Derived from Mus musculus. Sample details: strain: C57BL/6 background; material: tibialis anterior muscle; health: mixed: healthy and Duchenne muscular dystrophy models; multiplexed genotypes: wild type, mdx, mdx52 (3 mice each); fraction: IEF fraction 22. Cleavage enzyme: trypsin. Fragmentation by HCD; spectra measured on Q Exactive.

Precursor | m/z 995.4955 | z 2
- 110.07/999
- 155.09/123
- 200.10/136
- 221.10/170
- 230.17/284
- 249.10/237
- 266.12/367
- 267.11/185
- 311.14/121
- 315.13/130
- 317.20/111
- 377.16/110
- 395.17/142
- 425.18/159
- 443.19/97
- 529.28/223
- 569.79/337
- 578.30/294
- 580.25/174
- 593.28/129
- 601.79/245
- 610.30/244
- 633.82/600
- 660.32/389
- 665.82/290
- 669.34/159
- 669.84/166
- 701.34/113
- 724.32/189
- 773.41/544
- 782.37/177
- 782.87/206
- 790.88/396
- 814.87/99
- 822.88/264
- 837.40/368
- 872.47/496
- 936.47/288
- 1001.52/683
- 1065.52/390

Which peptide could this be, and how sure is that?
(tmt)-SM(ox)EMLVEHQAQDILT (confidence 0.98)

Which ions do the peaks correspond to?
imm. H 110.07, b7-CH4SO 1001.52, b5-CH4SO 773.41, b6-CH4SO 872.47, b7 1065.52, b4-CH4SO 660.32, b5 837.40, b9++ 665.82, b6 936.47, whole tag 230.17, b12++ 822.88, b8++ 601.79, b3-CH4SO 529.28, b4 724.32, internal EHQ 395.17, internal AQD 315.13, b3 593.28, b10++ 701.34, b1 317.20, internal EHQ-H2O 377.16, internal QAQD 443.19

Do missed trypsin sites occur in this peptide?
Zero.